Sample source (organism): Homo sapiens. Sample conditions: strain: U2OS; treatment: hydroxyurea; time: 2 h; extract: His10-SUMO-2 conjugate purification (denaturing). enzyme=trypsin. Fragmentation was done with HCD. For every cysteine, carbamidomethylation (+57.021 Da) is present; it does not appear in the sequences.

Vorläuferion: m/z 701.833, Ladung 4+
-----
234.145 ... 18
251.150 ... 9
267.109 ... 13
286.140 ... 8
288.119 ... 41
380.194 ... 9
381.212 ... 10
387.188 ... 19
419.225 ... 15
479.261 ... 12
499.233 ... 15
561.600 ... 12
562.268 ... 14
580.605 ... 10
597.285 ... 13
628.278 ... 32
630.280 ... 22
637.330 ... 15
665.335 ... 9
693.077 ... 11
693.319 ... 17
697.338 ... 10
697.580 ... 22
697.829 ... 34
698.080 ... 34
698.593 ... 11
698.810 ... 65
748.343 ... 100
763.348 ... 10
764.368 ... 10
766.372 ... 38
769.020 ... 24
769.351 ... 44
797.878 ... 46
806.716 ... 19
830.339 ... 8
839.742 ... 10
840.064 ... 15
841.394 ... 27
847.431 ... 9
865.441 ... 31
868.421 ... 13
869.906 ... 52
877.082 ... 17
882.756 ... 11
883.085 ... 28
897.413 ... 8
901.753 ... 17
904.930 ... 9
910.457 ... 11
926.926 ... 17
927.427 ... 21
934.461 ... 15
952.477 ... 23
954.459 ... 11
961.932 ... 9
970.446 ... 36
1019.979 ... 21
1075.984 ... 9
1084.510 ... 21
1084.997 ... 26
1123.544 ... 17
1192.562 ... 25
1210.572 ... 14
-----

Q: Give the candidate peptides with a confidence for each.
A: {"TGEVLHEVSNGSVVHRLCSDSCFSK": "very high"}

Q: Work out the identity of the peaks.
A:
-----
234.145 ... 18 y2
251.150 ... 9 internal LH
267.109 ... 13 internal HE
286.140 ... 8 internal GEV
288.119 ... 41 b3
380.194 ... 9 internal LHE
381.212 ... 10 y3
387.188 ... 19 b4
419.225 ... 15 ?
479.261 ... 12 internal EVLH
499.233 ... 15 y12+++
561.600 ... 12 ?
562.268 ... 14 b11++
580.605 ... 10 ?
597.285 ... 13 ?
628.278 ... 32 y5
630.280 ... 22 y10++
637.330 ... 15 b6
665.335 ... 9 ?
693.077 ... 11 ?
693.319 ... 17 ?
697.338 ... 10 precursor-H2O++++
697.580 ... 22 precursor-NH3++++
697.829 ... 34 precursor-NH3++++ iso1
698.080 ... 34 precursor-NH3++++ iso2
698.593 ... 11 ?
698.810 ... 65 y11++
748.343 ... 100 y12++
763.348 ... 10 ?
764.368 ... 10 ?
766.372 ... 38 b7
769.020 ... 24 y20+++
769.351 ... 44 y20+++ iso1
797.878 ... 46 y13++
806.716 ... 19 y21+++
830.339 ... 8 y7
839.742 ... 10 y22+++
840.064 ... 15 ?
841.394 ... 27 y14++
847.431 ... 9 b8-H2O
865.441 ... 31 b8
868.421 ... 13 ?
869.906 ... 52 y15++
877.082 ... 17 ?
882.756 ... 11 y23+++
883.085 ... 28 y23+++ iso1
897.413 ... 8 ?
901.753 ... 17 y24+++
904.930 ... 9 ?
910.457 ... 11 ?
926.926 ... 17 y16++
927.427 ... 21 y16++ iso1
934.461 ... 15 b9-H2O
952.477 ... 23 b9
954.459 ... 11 ?
961.932 ... 9 y17-NH3++
970.446 ... 36 y17++
1019.979 ... 21 y18++
1075.984 ... 9 y19-NH3++
1084.510 ... 21 ?
1084.997 ... 26 ?
1123.544 ... 17 b11
1192.562 ... 25 b12-H2O
1210.572 ... 14 b12
-----

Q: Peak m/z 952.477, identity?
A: m/z 952.477 is labelled b9, which refers to the first 9 residues (TGEVLHEVS), charge 1+.